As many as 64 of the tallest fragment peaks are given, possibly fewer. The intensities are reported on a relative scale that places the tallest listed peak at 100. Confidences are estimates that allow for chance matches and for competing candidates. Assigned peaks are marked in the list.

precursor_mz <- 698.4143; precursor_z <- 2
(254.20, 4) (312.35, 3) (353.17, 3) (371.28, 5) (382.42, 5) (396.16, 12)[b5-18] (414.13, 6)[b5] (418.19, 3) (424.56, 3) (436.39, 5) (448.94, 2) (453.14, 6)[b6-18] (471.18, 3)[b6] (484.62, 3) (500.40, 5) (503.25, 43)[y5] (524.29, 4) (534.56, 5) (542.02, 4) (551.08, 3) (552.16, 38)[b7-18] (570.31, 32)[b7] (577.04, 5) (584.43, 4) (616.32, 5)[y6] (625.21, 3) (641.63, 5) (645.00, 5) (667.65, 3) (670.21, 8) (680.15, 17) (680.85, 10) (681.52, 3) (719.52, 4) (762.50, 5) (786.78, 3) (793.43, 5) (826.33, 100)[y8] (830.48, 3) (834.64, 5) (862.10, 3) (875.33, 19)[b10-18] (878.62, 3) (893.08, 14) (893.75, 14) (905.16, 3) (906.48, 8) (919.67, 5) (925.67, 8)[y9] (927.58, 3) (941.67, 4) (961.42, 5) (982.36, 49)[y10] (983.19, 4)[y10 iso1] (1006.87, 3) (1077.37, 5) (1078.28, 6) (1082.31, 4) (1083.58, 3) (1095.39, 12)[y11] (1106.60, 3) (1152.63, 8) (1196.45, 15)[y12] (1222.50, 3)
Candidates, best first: {"GAATIGVPLIPSTAK": "high, 99%"}
Modified residues: none
Cleavages seen: 7 of 14
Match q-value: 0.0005
Stretches of unproven order: G1-A3, P8-L9, P11-K15

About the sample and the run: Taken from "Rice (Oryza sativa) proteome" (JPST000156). Species of origin: Oryza sativa. Tryptic digests of cultured rice cell proteins, optionally fractionated by SCX or IEF; nanoLC-MS/MS on an LTQ Orbitrap hybrid ion trap-orbitrap. Conditions of this sample: material: undifferentiated cultured cells; extract: tryptic digest; fraction: SCX fraction 1. Peptides were produced with trypsin as the protease. Acquisition was done on LTQ Orbitrap. Expect fragment mass errors of up to 0.5 m/z.